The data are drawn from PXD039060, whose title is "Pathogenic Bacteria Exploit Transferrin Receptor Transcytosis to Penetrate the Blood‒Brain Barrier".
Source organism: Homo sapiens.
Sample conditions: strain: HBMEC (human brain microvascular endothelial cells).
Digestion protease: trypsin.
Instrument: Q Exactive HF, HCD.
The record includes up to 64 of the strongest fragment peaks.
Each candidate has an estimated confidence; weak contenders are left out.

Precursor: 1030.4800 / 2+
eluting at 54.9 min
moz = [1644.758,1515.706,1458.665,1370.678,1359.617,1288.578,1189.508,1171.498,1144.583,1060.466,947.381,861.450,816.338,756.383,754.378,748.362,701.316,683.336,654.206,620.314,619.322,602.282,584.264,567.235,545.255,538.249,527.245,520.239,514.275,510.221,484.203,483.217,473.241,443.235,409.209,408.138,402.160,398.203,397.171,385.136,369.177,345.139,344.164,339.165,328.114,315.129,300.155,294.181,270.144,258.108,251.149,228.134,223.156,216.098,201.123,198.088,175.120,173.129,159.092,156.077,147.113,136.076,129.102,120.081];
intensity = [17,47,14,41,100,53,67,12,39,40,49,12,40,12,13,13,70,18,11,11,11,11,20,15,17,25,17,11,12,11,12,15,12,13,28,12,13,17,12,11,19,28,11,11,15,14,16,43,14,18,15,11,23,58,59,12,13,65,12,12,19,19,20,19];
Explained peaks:
- 147.113: y1
- 294.181: y2
- 409.209: y3
- 538.249: y4
- 701.316: y5
- 816.338: y6
- 947.381: y7
- 1060.466: y8
- 1189.508: y9
- 1288.578: y10
- 1359.617: y11
- 1458.665: y12
- 1515.706: y13
- 1644.758: y14
- 201.123: b2
- 545.255: b5
- 602.282: b6
- 129.102: y1-18
- 520.239: y4-18
- 1171.498: y9-18
- 270.144: b3-18
- 398.203: b4-18
- 527.245: b5-18
- 584.264: b6-18
- 683.336: b7-18
- 754.378: b8-18
- 173.129: a2
- 198.088: int. SQ-18
- 216.098: int. SQ
- 228.134: int. GVA
- 258.108: int. QE
- 300.155: int. AVE
- 315.129: int. QEG
- 345.139: int. SQE
- 402.160: int. SQEG
- 408.138: int. DYE
- 473.241: int. VEIM
- 120.081: immonium F
- 136.076: immonium Y
Sequence: SLSQEGVAVEIMDYEDFK
Est. probability: 0.99
Molecular formula: C90H138N20O33S; Monoisotopic mass: 2058.9456 Da; Share of listed intensity explained: 75%; Backbone bonds with an ion: 15 of 17; Species: Homo sapiens; Observed mass: 2058.945 Da